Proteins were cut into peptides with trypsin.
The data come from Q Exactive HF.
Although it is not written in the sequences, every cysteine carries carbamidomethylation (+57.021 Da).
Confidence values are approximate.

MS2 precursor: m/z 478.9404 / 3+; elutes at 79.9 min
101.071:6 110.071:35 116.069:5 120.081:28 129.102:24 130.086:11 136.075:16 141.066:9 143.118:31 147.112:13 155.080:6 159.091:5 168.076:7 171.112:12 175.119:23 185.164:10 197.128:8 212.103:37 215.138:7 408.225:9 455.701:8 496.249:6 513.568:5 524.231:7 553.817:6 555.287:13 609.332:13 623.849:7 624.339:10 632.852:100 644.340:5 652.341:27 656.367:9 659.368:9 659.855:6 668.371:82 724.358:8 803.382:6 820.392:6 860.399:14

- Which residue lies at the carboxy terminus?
  That is arginine (R).

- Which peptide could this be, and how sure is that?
  VAGTLRLDLASYR, 99%

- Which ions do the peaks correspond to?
  immonium Y 136.075, a2 143.118, b2 171.112, y1 175.119, TL-H2O internal 197.128, TL internal 215.138, y4 496.249, y9++ 553.817, y5 609.332, y11-H2O++ 623.849, y11-NH3++ 624.339, y11++ 632.852, y12-H2O++ 659.368, y12-NH3++ 659.855, y12++ 668.371, y6 724.358

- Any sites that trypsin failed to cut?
  The peptide has 1, after R6.

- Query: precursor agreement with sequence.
  A theoretical m/z of 478.9403 puts the error at +0.2 ppm.

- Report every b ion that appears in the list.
  b2.